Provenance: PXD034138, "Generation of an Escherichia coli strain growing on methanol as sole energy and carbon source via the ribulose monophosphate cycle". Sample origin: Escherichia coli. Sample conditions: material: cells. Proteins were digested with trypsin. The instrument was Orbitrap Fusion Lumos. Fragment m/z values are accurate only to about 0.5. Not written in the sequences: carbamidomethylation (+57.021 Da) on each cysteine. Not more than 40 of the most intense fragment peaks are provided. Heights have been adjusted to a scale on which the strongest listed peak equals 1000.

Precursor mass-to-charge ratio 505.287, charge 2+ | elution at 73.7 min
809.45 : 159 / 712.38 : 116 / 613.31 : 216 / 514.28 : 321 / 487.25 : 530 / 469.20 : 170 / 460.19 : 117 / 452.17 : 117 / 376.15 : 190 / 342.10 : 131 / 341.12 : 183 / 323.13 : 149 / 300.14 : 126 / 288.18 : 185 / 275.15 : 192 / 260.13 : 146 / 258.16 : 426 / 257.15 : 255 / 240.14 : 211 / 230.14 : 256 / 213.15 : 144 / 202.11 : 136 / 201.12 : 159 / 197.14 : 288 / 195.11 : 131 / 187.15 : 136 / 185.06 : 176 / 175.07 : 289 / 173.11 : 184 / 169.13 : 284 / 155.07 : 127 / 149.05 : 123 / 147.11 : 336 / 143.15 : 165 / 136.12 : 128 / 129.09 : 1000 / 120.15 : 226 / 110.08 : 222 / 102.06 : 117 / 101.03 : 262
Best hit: AEPVVPELR
Estimated probability: 0.99
Molecular formula: C45H76N12O14; Calculated mass: 1008.5604 Da; Intensity explained: 18%; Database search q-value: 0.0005; Protein: Regulator of sigma E protease (rseP, P0AEH2); Location: 77-85; Organism: Escherichia coli
Peaks accounted for: y(1) +R = 175.07, y(2) +L = 288.18, y(4) +PE = 514.28, y(5) +V = 613.31, y(6) +V = 712.38, y(7) +P = 809.45, b(2) +AE = 201.12, a(2) = 173.11